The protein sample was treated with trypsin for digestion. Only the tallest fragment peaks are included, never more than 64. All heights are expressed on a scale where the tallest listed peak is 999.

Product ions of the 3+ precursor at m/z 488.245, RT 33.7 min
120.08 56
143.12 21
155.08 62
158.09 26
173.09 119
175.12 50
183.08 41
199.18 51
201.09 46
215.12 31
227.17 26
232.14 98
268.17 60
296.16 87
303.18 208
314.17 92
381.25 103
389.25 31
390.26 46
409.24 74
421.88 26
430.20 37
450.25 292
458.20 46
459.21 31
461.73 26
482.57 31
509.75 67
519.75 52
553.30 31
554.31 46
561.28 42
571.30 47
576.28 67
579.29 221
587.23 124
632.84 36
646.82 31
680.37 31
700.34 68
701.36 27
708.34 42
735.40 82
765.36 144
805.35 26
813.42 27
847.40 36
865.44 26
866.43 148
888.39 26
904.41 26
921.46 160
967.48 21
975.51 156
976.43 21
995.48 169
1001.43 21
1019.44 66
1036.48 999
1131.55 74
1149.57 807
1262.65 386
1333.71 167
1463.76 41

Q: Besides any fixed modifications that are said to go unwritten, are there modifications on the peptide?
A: No modifications to list.

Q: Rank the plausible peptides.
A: EALIDRGEEFAGR
Match confidence: almost certain, 99%

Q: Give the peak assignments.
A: y9+ 1036.48, y10+ 1149.57, y11+ 1262.65, y4+ 450.25, y5+ 579.29, y3+ 303.18, b9-H2O+ 995.48, y12+ 1333.71, y8+ 921.46, b8-H2O+ 866.43, y7+ 765.36, a2+ 173.09, y2+ 232.14, b3+ 314.17, b3-H2O+ 296.16, y10-H2O+ 1131.55, b4-H2O+ 409.24, y9-H2O++ 509.75, y9-NH3+ 1019.44, immonium F 120.08, int LI-CO 199.18, y1+ 175.12, int DRGE 458.20, b2+ 201.09, y6+ 708.34, y5-H2O+ 561.28, b2-H2O+ 183.08, b6-H2O+ 680.37, precursor-NH3+++ 482.57, int LI 227.17, y8-NH3+ 904.41, y1-NH3+ 158.09

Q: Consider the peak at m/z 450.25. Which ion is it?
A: m/z 450.25 is identified as y4+, representing the last 4 residues (FAGR), charge 1+.